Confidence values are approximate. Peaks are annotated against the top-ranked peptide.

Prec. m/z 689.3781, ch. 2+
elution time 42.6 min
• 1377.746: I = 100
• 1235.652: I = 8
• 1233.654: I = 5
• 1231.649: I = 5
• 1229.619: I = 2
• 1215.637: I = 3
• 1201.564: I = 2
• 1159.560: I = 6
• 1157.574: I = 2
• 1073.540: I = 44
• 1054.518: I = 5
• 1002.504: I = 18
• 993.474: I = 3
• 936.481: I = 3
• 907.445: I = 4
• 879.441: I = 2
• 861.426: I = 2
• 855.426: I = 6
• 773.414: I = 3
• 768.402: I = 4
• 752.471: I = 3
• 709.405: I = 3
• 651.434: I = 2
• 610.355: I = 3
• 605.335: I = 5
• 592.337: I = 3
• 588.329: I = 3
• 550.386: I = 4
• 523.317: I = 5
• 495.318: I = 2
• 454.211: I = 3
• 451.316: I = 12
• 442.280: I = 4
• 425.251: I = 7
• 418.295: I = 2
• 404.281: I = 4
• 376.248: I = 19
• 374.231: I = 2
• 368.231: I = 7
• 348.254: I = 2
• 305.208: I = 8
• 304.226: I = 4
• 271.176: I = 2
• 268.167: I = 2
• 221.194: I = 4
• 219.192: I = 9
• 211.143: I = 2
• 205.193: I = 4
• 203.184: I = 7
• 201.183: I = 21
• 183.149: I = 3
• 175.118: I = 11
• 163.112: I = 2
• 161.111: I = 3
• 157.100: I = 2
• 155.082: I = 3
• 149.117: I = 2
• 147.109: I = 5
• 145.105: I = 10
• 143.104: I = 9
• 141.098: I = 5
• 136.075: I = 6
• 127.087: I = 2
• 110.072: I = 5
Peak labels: {"175.12": "y1", "442.28": "y4", "605.34": "y5", "768.40": "y6", "855.43": "y7", "1002.50": "y8", "376.25": "b1", "523.32": "b2", "610.36": "b3", "773.41": "b4", "936.48": "b5", "271.18": "y2-NH3", "368.23": "y3-NH3", "425.25": "y4-NH3", "592.34": "b3-H2O", "348.25": "a1", "495.32": "a2", "1377.75": "prec", "268.17": "int. GPL", "136.08": "imm. Y"}
Top hit: (+304.21)-AFSYYGPLR
Estimated probability: 99%
Elemental formula: C59[13C]7H96N15[15N]O16
Intensity explained: 47%
Cleavages seen: 6 of 8
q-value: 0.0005
Source protein: Serine/arginine-rich splicing factor 7 (SRSF7, Q16629)
Position in protein: 30-38
Species: Homo sapiens
Measured neutral mass: 1376.742 Da
Residues the ladder does not order: G6-L8

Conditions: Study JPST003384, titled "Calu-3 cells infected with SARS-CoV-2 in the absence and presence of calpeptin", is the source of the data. Biological source: Homo sapiens. Sample details: strain: Calu-3; material: cells. Protease for the digest: trypsin. Acquisition instrument: TripleTOF 5600.